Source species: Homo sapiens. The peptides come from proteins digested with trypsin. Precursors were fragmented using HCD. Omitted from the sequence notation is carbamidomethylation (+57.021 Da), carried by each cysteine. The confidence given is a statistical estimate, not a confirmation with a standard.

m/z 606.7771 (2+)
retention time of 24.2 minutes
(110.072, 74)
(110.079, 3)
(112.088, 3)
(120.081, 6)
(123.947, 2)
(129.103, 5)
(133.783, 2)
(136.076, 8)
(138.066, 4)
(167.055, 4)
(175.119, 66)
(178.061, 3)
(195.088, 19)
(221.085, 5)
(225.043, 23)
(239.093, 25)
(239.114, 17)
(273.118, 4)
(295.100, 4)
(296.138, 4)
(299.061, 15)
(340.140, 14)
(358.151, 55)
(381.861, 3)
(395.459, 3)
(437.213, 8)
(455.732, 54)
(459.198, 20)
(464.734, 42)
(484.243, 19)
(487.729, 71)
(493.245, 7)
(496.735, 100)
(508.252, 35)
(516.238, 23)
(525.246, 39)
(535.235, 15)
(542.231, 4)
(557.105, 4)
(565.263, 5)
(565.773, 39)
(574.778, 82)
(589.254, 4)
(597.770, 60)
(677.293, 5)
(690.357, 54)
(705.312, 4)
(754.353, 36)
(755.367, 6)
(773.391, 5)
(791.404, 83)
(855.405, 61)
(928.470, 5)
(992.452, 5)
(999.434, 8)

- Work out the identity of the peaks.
  175.12 y1+, 437.21 y3+, 508.25 y4+, 754.35 y6+, 855.41 y7+, 992.45 y8+, 496.74 y8++, 525.25 y9++, 358.15 b3+, 459.20 b4+, 273.12 y2-NH3+, 690.36 y6-CH4SO+, 791.40 y7-CH4SO+, 928.47 y8-CH4SO+, 464.73 y8-CH4SO++, 487.73 y8-H2O++, 493.25 y9-CH4SO++, 516.24 y9-H2O++, 340.14 b3-H2O+, 574.78 p-CH4SO++, 597.77 p-H2O++, 195.09 int(GH), 239.11 int(HT), 296.14 int(GHT), 110.07 imm H, 112.09 imm R-NH3, 120.08 imm F, 136.08 imm Y

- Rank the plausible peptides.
  YGHTM(+15.99)VAFDR (almost certain, 99%)

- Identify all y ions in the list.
  y1, y3, y4, y6, y7, y8 and y9.

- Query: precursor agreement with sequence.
  m/z (calc) = 606.7769; error = +0.3 ppm.

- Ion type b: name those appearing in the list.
  b3 and b4.